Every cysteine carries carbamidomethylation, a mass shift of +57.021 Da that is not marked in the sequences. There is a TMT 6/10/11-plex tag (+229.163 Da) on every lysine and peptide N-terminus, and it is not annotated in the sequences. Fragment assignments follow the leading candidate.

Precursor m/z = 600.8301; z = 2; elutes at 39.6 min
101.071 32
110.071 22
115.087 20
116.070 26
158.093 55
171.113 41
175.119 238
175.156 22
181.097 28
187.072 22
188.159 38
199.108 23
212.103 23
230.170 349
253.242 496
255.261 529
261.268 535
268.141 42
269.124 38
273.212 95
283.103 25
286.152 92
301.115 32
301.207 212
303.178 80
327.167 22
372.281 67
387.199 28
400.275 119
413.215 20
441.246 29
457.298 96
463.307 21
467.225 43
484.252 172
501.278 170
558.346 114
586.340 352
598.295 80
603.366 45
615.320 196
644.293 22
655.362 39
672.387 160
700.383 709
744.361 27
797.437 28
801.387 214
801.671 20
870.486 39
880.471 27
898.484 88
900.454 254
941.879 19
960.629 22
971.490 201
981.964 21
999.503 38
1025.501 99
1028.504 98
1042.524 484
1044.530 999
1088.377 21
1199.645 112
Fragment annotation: y(1) at 175.12, y(2) at 303.18, y(4) at 501.28, y(5) at 615.32, y(6) at 744.36, y(7) at 801.39, y(8) at 900.45, b(1) at 301.21, b(2) at 400.28, b(3) at 457.30, b(4) at 586.34, b(5) at 700.38, b(6) at 797.44, b(7) at 898.48, y(1)-NH3 at 158.09, y(2)-NH3 at 286.15, y(3)-NH3 at 387.20, y(4)-NH3 at 484.25, y(5)-NH3 at 598.30, b(7)-H2O at 880.47, a(1) at 273.21, a(2) at 372.28, a(4) at 558.35, a(5) at 672.39, a(7) at 870.49, PT-CO internal at 171.11, PT-H2O internal at 181.10, GE internal at 187.07, PT internal at 199.11, NP internal at 212.10, GEN-H2O internal at 283.10, GEN internal at 301.12, PTQ internal at 327.17, Imm-Q at 101.07, cleaved tag at 230.17
Best hit: AVGENPTQR
Confidence: very high, 99%
Modified residues: only the fixed ones; Formula: C47[13C]4H86N15[15N]O17; Calculated mass: 1199.6461 Da; Precursor mass error: -0.4 ppm; Share of listed intensity explained: 51%; Cleavages seen: 8 of 8; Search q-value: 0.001; Taxon: Mytilus galloprovincialis; Precursor neutral mass: 1199.646 Da

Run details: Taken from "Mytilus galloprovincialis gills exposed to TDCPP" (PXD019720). Sample species: Mytilus galloprovincialis. Recorded for this sample: run type: fraction series; material: gills; mixed conditions: control, solvent control (acetone) and TDCPP 10 µg/L at 7 and 28 days; extract: high pH reversed-phase peptide fraction; fraction: fraction 2. enzyme=trypsin. Source instrument: LTQ Orbitrap Elite.